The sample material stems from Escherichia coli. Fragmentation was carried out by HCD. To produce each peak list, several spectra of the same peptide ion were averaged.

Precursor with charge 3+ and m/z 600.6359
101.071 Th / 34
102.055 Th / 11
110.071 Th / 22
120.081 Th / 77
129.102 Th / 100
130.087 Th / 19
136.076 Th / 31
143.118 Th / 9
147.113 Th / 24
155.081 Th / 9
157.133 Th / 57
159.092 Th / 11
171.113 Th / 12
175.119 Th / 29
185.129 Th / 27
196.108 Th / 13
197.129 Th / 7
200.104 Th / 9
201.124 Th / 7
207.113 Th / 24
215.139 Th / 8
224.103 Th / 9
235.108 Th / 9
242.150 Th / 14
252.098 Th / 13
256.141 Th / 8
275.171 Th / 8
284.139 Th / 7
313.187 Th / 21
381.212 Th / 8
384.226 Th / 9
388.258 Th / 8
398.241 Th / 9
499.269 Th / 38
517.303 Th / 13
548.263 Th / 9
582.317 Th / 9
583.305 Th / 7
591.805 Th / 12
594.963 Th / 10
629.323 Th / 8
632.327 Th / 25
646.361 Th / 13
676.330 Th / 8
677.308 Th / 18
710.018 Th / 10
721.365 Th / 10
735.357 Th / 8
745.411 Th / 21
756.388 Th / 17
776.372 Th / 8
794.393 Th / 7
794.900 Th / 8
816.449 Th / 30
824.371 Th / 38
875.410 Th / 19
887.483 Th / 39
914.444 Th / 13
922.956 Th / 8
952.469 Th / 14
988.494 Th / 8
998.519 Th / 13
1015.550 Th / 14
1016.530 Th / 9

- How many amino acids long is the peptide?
  It has 14 residues.

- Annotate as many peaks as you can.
  175.119 -> y1+ +R, 548.263 -> y4+ +NMQ, 677.308 -> y5+ +E, 824.371 -> y6+ +F, 952.469 -> y7+ +K, 756.388 -> y12++, 735.357 -> b6+, 594.963 -> precursor-NH3+++, 101.071 -> imm. Q, 102.055 -> imm. E, 120.081 -> imm. F

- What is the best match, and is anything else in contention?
  C(cam)KGEIFLKFENMQR
How sure: 0.99

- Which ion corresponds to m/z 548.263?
  m/z 548.263 is labelled y4+, which refers to the last 4 residues (NMQR), charge 1+.

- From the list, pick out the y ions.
  y1, y4, y5, y6, y7 and y12.

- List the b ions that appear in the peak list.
  b6.